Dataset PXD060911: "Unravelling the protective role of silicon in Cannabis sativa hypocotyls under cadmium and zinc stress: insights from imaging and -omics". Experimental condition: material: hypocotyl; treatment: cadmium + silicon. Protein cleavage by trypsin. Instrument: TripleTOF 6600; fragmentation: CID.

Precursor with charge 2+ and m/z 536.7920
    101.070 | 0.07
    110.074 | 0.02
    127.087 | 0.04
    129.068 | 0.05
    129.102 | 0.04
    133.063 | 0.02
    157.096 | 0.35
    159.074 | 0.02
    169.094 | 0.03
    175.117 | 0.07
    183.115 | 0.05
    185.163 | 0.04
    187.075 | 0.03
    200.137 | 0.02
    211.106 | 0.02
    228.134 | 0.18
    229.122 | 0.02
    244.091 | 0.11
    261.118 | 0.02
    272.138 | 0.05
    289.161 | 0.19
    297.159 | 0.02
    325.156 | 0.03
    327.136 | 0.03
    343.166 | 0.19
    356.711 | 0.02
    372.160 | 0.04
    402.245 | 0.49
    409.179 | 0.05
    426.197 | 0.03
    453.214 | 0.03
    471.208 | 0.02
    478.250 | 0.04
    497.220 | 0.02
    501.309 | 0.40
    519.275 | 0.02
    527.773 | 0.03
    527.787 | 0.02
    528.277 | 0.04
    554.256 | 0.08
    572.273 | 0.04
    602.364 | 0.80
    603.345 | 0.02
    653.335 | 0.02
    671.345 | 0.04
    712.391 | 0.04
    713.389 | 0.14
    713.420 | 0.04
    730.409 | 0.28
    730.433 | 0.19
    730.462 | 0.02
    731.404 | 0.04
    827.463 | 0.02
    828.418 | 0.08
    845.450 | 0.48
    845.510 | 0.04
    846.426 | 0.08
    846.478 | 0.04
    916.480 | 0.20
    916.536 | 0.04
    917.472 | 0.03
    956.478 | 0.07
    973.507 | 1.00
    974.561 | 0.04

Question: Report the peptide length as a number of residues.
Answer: Residue count: 10.

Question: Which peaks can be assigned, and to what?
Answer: 175.12 = y1 +R, 289.16 = y2 +N, 402.25 = y3 +I, 501.31 = y4 +V, 602.36 = y5 +T, 730.41 = y6 +Q, 845.45 = y7 +D, 916.48 = y8 +A, 973.51 = y9 +G, 157.10 = b2 +VG, 228.13 = b3 +A, 343.17 = b4 +D, 572.27 = b6 +QT, 671.35 = b7 +V, 272.14 = y2-NH3, 713.39 = y6-NH3, 356.71 = y6-H2O++, 828.42 = y7-NH3, 956.48 = y9-NH3, 478.25 = y9-H2O++, 325.16 = b4-H2O, 453.21 = b5-H2O, 554.26 = b6-H2O, 653.34 = b7-H2O, 129.10 = a2, 200.14 = a3, 527.79 = precursor-H2O++, 528.28 = precursor-NH3++, 244.09 = internal DQ, 101.07 = immonium Q

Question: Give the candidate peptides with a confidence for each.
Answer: VGADQTVINR (0.99)

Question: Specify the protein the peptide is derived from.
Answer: Pectinesterase (F8388_027176, A0A7J6FP55), residues 356 to 365; it is shared, with other genes numbering 1.